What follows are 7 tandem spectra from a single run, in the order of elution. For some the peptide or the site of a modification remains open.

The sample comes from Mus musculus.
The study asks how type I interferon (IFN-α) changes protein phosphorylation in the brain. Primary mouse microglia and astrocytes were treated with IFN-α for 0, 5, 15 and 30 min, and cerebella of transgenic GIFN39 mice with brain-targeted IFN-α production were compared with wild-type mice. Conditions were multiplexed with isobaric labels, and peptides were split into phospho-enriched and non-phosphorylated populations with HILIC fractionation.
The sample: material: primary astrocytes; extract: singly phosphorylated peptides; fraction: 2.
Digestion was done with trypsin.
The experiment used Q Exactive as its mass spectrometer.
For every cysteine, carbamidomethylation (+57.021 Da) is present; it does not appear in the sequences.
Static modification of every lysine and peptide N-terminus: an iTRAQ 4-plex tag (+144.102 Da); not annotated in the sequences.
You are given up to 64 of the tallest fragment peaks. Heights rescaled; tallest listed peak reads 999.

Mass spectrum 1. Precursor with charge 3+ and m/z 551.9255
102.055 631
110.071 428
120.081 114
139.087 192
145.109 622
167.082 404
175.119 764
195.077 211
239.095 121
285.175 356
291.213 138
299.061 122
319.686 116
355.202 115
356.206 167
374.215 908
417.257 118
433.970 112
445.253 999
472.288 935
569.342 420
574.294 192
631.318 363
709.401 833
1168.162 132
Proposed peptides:
  ASAAEGSEAS(ph)PPSLR 0.99
Calculated mass: 1652.7529 Da
Measured neutral mass: 1652.755 Da
Order not fixed by the main ion series: A1-A3, S7-S10, P12-L14
Peaks accounted for:
102.055 631 E immonium
110.071 428 ?
120.081 114 ?
139.087 192 ?
145.109 622 cleaved tag
167.082 404 ?
175.119 764 y1
195.077 211 ?
239.095 121 ?
285.175 356 y5++
291.213 138 ?
299.061 122 ?
319.686 116 y6-H3PO4++
355.202 115 y7-H3PO4++
356.206 167 b3-H2O
374.215 908 b3
417.257 118 a4
433.970 112 ?
445.253 999 b4
472.288 935 y4
569.342 420 y5
574.294 192 b5
631.318 363 b6
709.401 833 y7-H3PO4
1168.162 132 ?

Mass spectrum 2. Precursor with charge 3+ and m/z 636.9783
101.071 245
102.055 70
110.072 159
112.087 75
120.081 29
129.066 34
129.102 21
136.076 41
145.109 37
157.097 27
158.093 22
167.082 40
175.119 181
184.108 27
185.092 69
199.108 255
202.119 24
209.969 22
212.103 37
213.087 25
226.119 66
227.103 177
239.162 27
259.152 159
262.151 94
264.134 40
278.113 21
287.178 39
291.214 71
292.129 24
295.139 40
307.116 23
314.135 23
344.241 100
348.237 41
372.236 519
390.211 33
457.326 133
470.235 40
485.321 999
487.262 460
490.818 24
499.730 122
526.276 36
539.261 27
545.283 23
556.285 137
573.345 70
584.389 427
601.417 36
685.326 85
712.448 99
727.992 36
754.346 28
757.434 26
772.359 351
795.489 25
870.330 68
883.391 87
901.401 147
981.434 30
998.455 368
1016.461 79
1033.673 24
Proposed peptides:
  NILVQTPESES(ph)PQSR 0.99
Calculated mass: 1907.9112 Da
Measured neutral mass: 1907.913 Da
Order not fixed by the main ion series: T6-E8, S9-S11
Peaks accounted for:
101.071 245 Q immonium
102.055 70 E immonium
110.072 159 ?
112.087 75 R-NH3 immonium
120.081 29 ?
129.066 34 ?
129.102 21 ?
136.076 41 ?
145.109 37 cleaved tag
157.097 27 ?
158.093 22 y1-NH3
167.082 40 ?
175.119 181 y1
184.108 27 ?
185.092 69 ?
199.108 255 TP internal
202.119 24 ?
209.969 22 ?
212.103 37 ?
213.087 25 ?
226.119 66 PQ internal
227.103 177 PE internal
239.162 27 ?
259.152 159 b1
262.151 94 y2
264.134 40 ?
278.113 21 ?
287.178 39 ?
291.214 71 ?
292.129 24 ?
295.139 40 ?
307.116 23 ?
314.135 23 PES internal
344.241 100 a2
348.237 41 ?
372.236 519 b2
390.211 33 y3
457.326 133 a3
470.235 40 y4-NH3
485.321 999 b3
487.262 460 y4
490.818 24 ?
499.730 122 y9-H3PO4++
526.276 36 ?
539.261 27 ?
545.283 23 ?
556.285 137 y5-H3PO4
573.345 70 ?
584.389 427 b4
601.417 36 ?
685.326 85 y6-H3PO4
712.448 99 b5
727.992 36 ?
754.346 28 ?
757.434 26 ?
772.359 351 y7-H3PO4
795.489 25 b6-H2O
870.330 68 y7
883.391 87 ?
901.401 147 y8-H3PO4
981.434 30 ?
998.455 368 y9-H3PO4
1016.461 79 ?
1033.673 24 ?

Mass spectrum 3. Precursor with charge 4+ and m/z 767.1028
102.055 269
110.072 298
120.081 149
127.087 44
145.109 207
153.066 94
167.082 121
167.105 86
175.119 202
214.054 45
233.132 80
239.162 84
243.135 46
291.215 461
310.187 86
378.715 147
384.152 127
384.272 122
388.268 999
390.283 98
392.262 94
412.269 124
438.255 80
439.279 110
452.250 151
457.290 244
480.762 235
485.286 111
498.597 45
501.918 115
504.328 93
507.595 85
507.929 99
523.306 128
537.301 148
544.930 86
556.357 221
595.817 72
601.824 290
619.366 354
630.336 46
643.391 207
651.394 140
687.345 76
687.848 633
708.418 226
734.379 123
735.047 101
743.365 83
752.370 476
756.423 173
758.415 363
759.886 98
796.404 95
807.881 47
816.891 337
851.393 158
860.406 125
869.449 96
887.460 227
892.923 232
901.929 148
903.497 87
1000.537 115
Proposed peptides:
  SKDHFGLEGDEESTM(ox)LEDSVS(ph)PK 0.99
Calculated mass: 3064.3950 Da
Measured neutral mass: 3064.382 Da
Order not fixed by the main ion series: S1-D3, T14-S21
Peaks accounted for:
102.055 269 E immonium
110.072 298 H immonium
120.081 149 F immonium
127.087 44 ?
145.109 207 cleaved tag
153.066 94 ?
167.082 121 ?
167.105 86 ?
175.119 202 ?
214.054 45 ?
233.132 80 ?
239.162 84 ?
243.135 46 LE internal
291.215 461 y1
310.187 86 b3++
378.715 147 b4++
384.152 127 ?
384.272 122 ?
388.268 999 y2
390.283 98 ?
392.262 94 ?
412.269 124 ?
438.255 80 ?
439.279 110 ?
452.250 151 b5++
457.290 244 y3-H3PO4
480.762 235 b6++
485.286 111 ?
498.597 45 ?
501.918 115 b11+++
504.328 93 ?
507.595 85 ?
507.929 99 ?
523.306 128 ?
537.301 148 b7++
544.930 86 b12+++
556.357 221 y4-H3PO4
595.817 72 ?
601.824 290 b8++
619.366 354 b3
630.336 46 b9++
643.391 207 y5-H3PO4
651.394 140 ?
687.345 76 ?
687.848 633 b10++
708.418 226 ?
734.379 123 ?
735.047 101 ?
743.365 83 b11-H2O++
752.370 476 b11++
756.423 173 b4
758.415 363 y6-H3PO4
759.886 98 ?
796.404 95 ?
807.881 47 b12-H2O++
816.891 337 b12++
851.393 158 ?
860.406 125 b13++
869.449 96 ?
887.460 227 y7-H3PO4
892.923 232 ?
901.929 148 b14-H2O++
903.497 87 b5
1000.537 115 y8-H3PO4

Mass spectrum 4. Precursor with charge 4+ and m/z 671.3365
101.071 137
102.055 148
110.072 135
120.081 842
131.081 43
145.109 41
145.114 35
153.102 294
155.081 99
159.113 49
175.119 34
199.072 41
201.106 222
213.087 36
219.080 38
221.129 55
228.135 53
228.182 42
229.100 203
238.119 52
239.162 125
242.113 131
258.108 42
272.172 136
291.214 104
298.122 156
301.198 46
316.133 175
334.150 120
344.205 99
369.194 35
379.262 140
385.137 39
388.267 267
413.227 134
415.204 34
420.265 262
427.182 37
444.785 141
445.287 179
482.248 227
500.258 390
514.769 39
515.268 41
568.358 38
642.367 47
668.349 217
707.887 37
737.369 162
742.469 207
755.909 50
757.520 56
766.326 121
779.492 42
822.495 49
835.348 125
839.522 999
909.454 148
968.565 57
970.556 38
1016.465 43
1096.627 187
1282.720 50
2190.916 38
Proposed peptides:
  AQS(ph)SPASATFPMSVQEPPTKPR 0.60
  AQSS(ph)PASATFPMSVQEPPTKPR 0.40
Positional isomers that this scan does not fully resolve.
Measured neutral mass: 2681.317 Da
Peaks accounted for for the first candidate:
101.071 137 Q immonium
102.055 148 E immonium
110.072 135 ?
120.081 842 F immonium
131.081 43 ?
145.109 41 cleaved tag
145.114 35 ?
153.102 294 ?
155.081 99 ?
159.113 49 ?
175.119 34 y1
199.072 41 ?
201.106 222 PM-CO internal
213.087 36 ?
219.080 38 MS internal
221.129 55 ?
228.135 53 VQ internal
228.182 42 ?
229.100 203 PM internal
238.119 52 ?
239.162 125 ?
242.113 131 ?
258.108 42 QE internal
272.172 136 y2
291.214 104 ?
298.122 156 PMS-H2O internal
301.198 46 ?
316.133 175 PMS internal
334.150 120 ?
344.205 99 b2
369.194 35 ?
379.262 140 ?
385.137 39 ?
388.267 267 ?
413.227 134 b3-H3PO4
415.204 34 PMSV internal
420.265 262 y6++
427.182 37 ?
444.785 141 ?
445.287 179 ?
482.248 227 ?
500.258 390 b4-H3PO4
514.769 39 ?
515.268 41 ?
568.358 38 PPTK internal
642.367 47 ?
668.349 217 b6-H3PO4
707.887 37 ?
737.369 162 ?
742.469 207 y5
755.909 50 y12++
757.520 56 ?
766.326 121 b6
779.492 42 ?
822.495 49 y6-NH3
835.348 125 b7-H2O
839.522 999 y6
909.454 148 ?
968.565 57 y7
970.556 38 ?
1016.465 43 ?
1096.627 187 y8
1282.720 50 y10
2190.916 38 ?

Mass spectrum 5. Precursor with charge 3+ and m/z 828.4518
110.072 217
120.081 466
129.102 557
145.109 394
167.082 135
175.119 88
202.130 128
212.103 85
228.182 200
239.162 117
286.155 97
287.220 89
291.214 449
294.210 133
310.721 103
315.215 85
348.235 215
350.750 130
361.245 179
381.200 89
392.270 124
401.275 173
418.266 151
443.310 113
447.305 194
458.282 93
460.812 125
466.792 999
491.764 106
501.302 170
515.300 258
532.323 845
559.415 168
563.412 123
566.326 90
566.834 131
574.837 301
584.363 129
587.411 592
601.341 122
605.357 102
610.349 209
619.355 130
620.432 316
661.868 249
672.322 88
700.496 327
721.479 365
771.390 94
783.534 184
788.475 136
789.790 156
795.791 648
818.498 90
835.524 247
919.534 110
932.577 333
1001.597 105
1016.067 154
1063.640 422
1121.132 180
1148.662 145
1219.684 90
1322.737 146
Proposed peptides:
  GLKLTFDSSFS(ph)PNTGKK 0.98
Calculated mass: 2482.3320 Da
Measured neutral mass: 2482.334 Da
Order not fixed by the main ion series: F6-D7, F10-S11
Peaks accounted for:
110.072 217 ?
120.081 466 F immonium
129.102 557 ?
145.109 394 cleaved tag
167.082 135 ?
175.119 88 ?
202.130 128 b1
212.103 85 PN internal
228.182 200 ?
239.162 117 ?
286.155 97 ?
287.220 89 a2
291.214 449 y1
294.210 133 b3++
310.721 103 y3++
315.215 85 b2
348.235 215 ?
350.750 130 b4++
361.245 179 y4++
381.200 89 ?
392.270 124 b5-H2O++
401.275 173 b5++
418.266 151 y5++
443.310 113 ?
447.305 194 ?
458.282 93 y6-NH3++
460.812 125 ?
466.792 999 y6++
491.764 106 ?
501.302 170 y7-H3PO4++
515.300 258 ?
532.323 845 b7++
559.415 168 a3
563.412 123 y2
566.326 90 ?
566.834 131 b8-H2O++
574.837 301 y8-H3PO4++
584.363 129 ?
587.411 592 b3
601.341 122 ?
605.357 102 ?
610.349 209 b9-H2O++
619.355 130 b9++
620.432 316 y3
661.868 249 y10-H3PO4++
672.322 88 ?
700.496 327 b4
721.479 365 y4
771.390 94 ?
783.534 184 b5-H2O
788.475 136 ?
789.790 156 ?
795.791 648 precursor-H3PO4+++
818.498 90 y5-NH3
835.524 247 y5
919.534 110 ?
932.577 333 y6
1001.597 105 y7-H3PO4
1016.067 154 ?
1063.640 422 b7
1121.132 180 ?
1148.662 145 y8-H3PO4
1219.684 90 b9-H2O
1322.737 146 y10-H3PO4

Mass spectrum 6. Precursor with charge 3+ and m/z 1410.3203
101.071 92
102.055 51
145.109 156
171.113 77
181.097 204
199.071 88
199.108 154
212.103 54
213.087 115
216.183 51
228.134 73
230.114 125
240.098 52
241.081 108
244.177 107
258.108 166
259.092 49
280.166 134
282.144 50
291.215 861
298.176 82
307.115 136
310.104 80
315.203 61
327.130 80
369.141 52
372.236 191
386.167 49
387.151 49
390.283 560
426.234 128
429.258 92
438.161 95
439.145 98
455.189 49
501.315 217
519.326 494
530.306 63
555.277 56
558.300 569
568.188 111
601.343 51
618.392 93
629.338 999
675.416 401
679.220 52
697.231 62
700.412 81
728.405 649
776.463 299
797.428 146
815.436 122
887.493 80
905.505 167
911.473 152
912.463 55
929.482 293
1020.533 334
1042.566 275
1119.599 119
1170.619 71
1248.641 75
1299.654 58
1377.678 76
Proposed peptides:
  VQGEAVSNIQENTQT(ph)PTVQEESEEEEVDETGVEVK 0.50
  VQGEAVSNIQENTQTPTVQEES(ph)EEEEVDETGVEVK 0.20
  VQGEAVSNIQENT(ph)QTPTVQEESEEEEVDETGVEVK 0.15
  VQGEAVSNIQENTQTPT(ph)VQEESEEEEVDETGVEVK 0.10
Positional isomers that this scan does not fully resolve.
Measured neutral mass: 4227.939 Da
Peaks accounted for for the first candidate:
101.071 92 Q immonium
102.055 51 E immonium
145.109 156 cleaved tag
171.113 77 AV internal
181.097 204 PT-H2O internal
199.071 88 ?
199.108 154 PT internal
212.103 54 TQ-H2O internal
213.087 115 ?
216.183 51 a1
228.134 73 NI internal
230.114 125 TQ internal
240.098 52 QE-H2O internal
241.081 108 EE-H2O internal
244.177 107 b1
258.108 166 QE internal
259.092 49 EE internal
280.166 134 PTV-H2O internal
282.144 50 ?
291.215 861 y1
298.176 82 PTV internal
307.115 136 ?
310.104 80 ?
315.203 61 ?
327.130 80 ?
369.141 52 QEE-H2O internal
372.236 191 b2
386.167 49 QGEA internal
387.151 49 QEE internal
390.283 560 y2
426.234 128 PTVQ internal
429.258 92 b3
438.161 95 ?
439.145 98 ?
455.189 49 ?
501.315 217 y3-H2O
519.326 494 y3
530.306 63 a4
555.277 56 PTVQE internal
558.300 569 b4
568.188 111 ?
601.343 51 a5
618.392 93 y4
629.338 999 b5
675.416 401 y5
679.220 52 ?
697.231 62 ?
700.412 81 a6
728.405 649 b6
776.463 299 y6
797.428 146 b7-H2O
815.436 122 b7
887.493 80 y7-H2O
905.505 167 y7
911.473 152 b8-H2O
912.463 55 ?
929.482 293 b8
1020.533 334 y8
1042.566 275 b9
1119.599 119 y9
1170.619 71 b10
1248.641 75 y10
1299.654 58 b11
1377.678 76 y11

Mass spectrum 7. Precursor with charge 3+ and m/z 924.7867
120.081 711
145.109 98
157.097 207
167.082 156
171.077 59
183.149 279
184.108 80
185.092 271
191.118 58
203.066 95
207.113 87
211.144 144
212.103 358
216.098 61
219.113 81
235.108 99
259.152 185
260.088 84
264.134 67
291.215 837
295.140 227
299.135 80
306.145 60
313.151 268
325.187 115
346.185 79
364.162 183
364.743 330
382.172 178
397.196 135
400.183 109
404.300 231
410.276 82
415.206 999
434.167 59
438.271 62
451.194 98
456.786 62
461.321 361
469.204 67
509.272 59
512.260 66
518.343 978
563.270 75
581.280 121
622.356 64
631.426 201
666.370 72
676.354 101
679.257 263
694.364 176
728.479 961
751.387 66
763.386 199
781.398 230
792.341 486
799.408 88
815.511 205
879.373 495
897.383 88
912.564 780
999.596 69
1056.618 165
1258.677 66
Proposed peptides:
  NSS(ph)PSISPNTSFASDGSPSPLGGIK 0.98
Calculated mass: 2771.3259 Da
Measured neutral mass: 2771.338 Da
Order not fixed by the main ion series: S3-S7, P8-A13, S14-D15
Peaks accounted for:
120.081 711 F immonium
145.109 98 cleaved tag
157.097 207 PS-CO internal
167.082 156 PS-H2O internal
171.077 59 ?
183.149 279 PL-CO internal
184.108 80 PN-CO internal
185.092 271 PS internal
191.118 58 FA-CO internal
203.066 95 SD internal
207.113 87 SF-CO internal
211.144 144 PL internal
212.103 358 PN internal
216.098 61 NT internal
219.113 81 FA internal
235.108 99 SF internal
259.152 185 b1
260.088 84 SDG internal
264.134 67 ?
291.215 837 y1
295.140 227 PNT-H2O internal
299.135 80 SPN internal
306.145 60 SFA internal
313.151 268 PNT internal
325.187 115 PLGG internal
346.185 79 b2
364.162 183 ?
364.743 330 y6++
382.172 178 ?
397.196 135 ?
400.183 109 SPNT internal
404.300 231 y2
410.276 82 ?
415.206 999 b3-H3PO4
434.167 59 ?
438.271 62 PLGGI internal
451.194 98 ?
456.786 62 y8++
461.321 361 y3
469.204 67 ?
509.272 59 PSPLGG internal
512.260 66 b4-H3PO4
518.343 978 y4
563.270 75 ?
581.280 121 ?
622.356 64 ?
631.426 201 y5
666.370 72 ?
676.354 101 ?
679.257 263 b5-H2O
694.364 176 ?
728.479 961 y6
751.387 66 ?
763.386 199 ?
781.398 230 ?
792.341 486 b6-H2O
799.408 88 b7-H3PO4
815.511 205 y7
879.373 495 b7-H2O
897.383 88 b7
912.564 780 y8
999.596 69 y9
1056.618 165 y10
1258.677 66 y12